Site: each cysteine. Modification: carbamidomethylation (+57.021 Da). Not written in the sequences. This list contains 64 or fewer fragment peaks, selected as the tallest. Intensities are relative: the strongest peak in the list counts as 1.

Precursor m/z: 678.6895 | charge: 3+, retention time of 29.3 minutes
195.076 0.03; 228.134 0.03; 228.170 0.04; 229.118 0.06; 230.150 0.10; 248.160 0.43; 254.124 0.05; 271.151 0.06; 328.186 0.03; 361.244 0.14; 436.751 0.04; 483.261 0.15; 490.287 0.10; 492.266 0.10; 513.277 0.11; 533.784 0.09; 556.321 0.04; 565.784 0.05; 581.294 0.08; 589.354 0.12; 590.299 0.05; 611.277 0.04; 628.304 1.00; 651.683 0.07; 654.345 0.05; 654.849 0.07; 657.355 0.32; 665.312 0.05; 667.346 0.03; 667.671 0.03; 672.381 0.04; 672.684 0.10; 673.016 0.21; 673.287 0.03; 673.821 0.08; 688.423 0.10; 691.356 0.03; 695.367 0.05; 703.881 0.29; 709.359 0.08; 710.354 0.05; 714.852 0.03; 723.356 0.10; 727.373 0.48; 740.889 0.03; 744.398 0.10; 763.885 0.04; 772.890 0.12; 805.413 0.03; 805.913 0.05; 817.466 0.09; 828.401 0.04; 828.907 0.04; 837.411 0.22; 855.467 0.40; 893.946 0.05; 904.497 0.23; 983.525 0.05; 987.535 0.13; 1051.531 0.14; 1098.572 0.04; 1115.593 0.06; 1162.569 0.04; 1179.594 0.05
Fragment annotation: 248.160 y2 +TK, 361.244 y3 +I, 490.287 y4 +E, 589.354 y5 +V, 688.423 y6 +V, 817.466 y7 +E, 904.497 y8 +S, 1051.531 y9 +M[+15.9949], 1179.594 y10 +Q, 590.299 y10++, 654.345 y11++ +K, 703.881 y12++ +V, 271.151 b2 +NR, 513.277 b4 +IE, 628.304 b5 +D, 727.373 b6 +V, 855.467 b7 +K, 983.525 b8 +Q, 492.266 b8++, 565.784 b9++ +M[+15.9949], 673.821 b11++ +SE, 723.356 b12++ +V, 772.890 b13++ +V, 837.411 b14++ +E, 893.946 b15++ +I, 230.150 y2-H2O, 987.535 y9-CH4SO, 1115.593 y10-CH4SO, 1162.569 y10-NH3, 581.294 y10-H2O++, 695.367 y12-NH3++, 254.124 b2-NH3, 611.277 b5-NH3, 709.359 b6-H2O, 483.261 b8-H2O++, 665.312 b11-NH3++, 763.885 b13-H2O++, 828.401 b14-H2O++, 657.355 p-CH4SO+++, 672.684 p-H2O+++, 673.016 p-NH3+++, 228.170 int VK, 229.118 int EV, 328.186 int EVV, 654.849 y11++ 13C, 828.907 b14-H2O++ 13C
ID: NRIEDVKQM[+15.9949]SEVVEITK (0.99)
Molecular formula: C85H148N24O31S | Monoisotopic mass: 2033.0463 Da | Bond coverage: 13 of 16 | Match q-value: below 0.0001 | Neutral mass: 2033.047 Da

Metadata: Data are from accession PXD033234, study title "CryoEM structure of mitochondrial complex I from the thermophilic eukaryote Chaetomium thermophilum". Species: Thermochaetoides thermophila. Digestion: trypsin. These are HCD spectra acquired on Orbitrap Fusion Lumos.